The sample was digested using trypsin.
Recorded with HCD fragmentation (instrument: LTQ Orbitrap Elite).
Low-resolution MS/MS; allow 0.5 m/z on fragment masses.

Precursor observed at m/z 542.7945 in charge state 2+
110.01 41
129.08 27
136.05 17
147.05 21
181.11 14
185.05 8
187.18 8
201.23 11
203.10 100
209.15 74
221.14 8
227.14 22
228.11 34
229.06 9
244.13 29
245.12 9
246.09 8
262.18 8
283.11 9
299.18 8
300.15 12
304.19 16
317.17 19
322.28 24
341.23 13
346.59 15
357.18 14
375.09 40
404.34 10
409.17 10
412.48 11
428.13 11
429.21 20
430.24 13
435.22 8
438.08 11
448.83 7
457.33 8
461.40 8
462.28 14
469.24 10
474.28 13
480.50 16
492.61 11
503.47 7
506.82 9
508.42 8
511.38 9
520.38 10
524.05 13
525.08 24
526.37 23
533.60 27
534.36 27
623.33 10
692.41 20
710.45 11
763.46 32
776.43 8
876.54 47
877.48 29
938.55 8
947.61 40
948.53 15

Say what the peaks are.
209.15 -> b2+, 876.54 -> y8+, 375.09 -> y3+, 947.61 -> y9+, 763.46 -> y7+, 877.48 -> y8+ M+1, 322.28 -> b3+, 147.05 -> y1+, 692.41 -> b7-H2O+, 304.19 -> b3-H2O+, 948.53 -> y9+ M+1, 462.28 -> y4+, 181.11 -> a2+, 474.28 -> y9++, 710.45 -> b7+, 623.33 -> b6+, 409.17 -> b4+, 938.55 -> b9+

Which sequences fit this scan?
HAISTISPMK, probability 99%